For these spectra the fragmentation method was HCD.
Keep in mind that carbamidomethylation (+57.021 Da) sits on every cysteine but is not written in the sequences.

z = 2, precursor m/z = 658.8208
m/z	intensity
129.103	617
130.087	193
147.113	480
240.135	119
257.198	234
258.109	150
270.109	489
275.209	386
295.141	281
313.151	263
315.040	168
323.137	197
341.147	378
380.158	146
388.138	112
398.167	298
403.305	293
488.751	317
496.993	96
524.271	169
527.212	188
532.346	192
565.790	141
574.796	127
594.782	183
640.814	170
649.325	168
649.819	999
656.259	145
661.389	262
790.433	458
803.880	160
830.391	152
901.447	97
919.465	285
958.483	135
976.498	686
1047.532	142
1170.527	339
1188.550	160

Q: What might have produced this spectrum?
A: (pyro)-QGTAGEEEEKKK [99%]

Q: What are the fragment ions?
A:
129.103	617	y1-H2O
130.087	193	y1-NH3
147.113	480	y1
240.135	119	n/a
257.198	234	y2-H2O
258.109	150	int(AGE)
270.109	489	b3
275.209	386	y2
295.141	281	n/a
313.151	263	a4
315.040	168	n/a
323.137	197	b4-H2O
341.147	378	b4
380.158	146	b5-H2O
388.138	112	int(EEE)
398.167	298	b5
403.305	293	y3
488.751	317	y8++
496.993	96	n/a
524.271	169	y9++
527.212	188	b6
532.346	192	y4
565.790	141	y10-H2O++
574.796	127	y10++
594.782	183	n/a
640.814	170	n/a
649.325	168	n/a
649.819	999	precursor-H2O++
656.259	145	b7
661.389	262	y5
790.433	458	y6
803.880	160	n/a
830.391	152	n/a
901.447	97	n/a
919.465	285	n/a
958.483	135	y8-H2O
976.498	686	y8
1047.532	142	y9
1170.527	339	b11
1188.550	160	n/a

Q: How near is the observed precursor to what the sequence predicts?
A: The calculated m/z is 658.8201, so the error is +1.1 ppm.

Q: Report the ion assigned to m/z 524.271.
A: What appears at m/z 524.271 is y9++, namely the last 9 residues (AGEEEEKKK), charge 2+.

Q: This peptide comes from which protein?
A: Density-regulated protein (DENR, O43583), residues 84 to 95.